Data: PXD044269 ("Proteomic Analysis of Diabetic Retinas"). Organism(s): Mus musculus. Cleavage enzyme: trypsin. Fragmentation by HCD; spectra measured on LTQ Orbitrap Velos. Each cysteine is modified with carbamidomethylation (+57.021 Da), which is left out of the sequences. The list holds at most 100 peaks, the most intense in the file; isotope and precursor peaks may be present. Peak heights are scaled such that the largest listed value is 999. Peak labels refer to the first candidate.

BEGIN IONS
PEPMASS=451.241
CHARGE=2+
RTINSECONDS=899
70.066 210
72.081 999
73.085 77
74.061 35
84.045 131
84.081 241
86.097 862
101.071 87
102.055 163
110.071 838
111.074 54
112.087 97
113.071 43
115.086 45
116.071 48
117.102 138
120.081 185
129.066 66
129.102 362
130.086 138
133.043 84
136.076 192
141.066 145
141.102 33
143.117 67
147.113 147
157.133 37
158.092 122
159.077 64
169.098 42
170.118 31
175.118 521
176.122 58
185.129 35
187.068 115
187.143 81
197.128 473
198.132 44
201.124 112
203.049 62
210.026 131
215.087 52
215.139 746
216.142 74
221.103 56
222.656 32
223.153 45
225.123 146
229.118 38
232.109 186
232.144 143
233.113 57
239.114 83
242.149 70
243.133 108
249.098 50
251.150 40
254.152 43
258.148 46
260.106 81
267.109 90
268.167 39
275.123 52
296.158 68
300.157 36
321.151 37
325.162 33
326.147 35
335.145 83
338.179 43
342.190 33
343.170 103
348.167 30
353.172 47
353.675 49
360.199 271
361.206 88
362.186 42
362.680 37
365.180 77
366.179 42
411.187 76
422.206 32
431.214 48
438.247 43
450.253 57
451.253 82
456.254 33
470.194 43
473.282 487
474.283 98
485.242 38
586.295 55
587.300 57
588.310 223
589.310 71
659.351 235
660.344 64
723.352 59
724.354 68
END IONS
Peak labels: [(175.118, "y(1)"), (232.144, "y(2)"), (360.199, "y(3)"), (473.282, "y(4)"), (588.310, "y(5)"), (659.351, "y(6)"), (243.133, "b(2)"), (158.092, "y(1)-NH3"), (342.190, "y(3)-H2O"), (343.170, "y(3)-NH3"), (456.254, "y(4)-NH3"), (225.123, "b(2)-H2O"), (296.158, "b(3)-H2O"), (411.187, "b(4)-H2O"), (102.055, "a(1)"), (215.139, "a(2)"), (300.157, "int LAD"), (84.045, "immonium E-H2O"), (86.097, "immonium L/I"), (101.071, "immonium Q"), (112.087, "immonium R-NH3"), (176.122, "y(1) isotope"), (216.142, "a(2) isotope"), (361.206, "y(3) isotope"), (474.283, "y(4) isotope"), (589.310, "y(5) isotope")]
Match: ELADLQGR
P(correct): 0.99
Alternatives: none
PTMs: none | Theoretical neutral mass: 900.4665 Da | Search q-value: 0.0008 | Observed mass: 900.467 Da | Order not fixed by the main ion series: E1-L2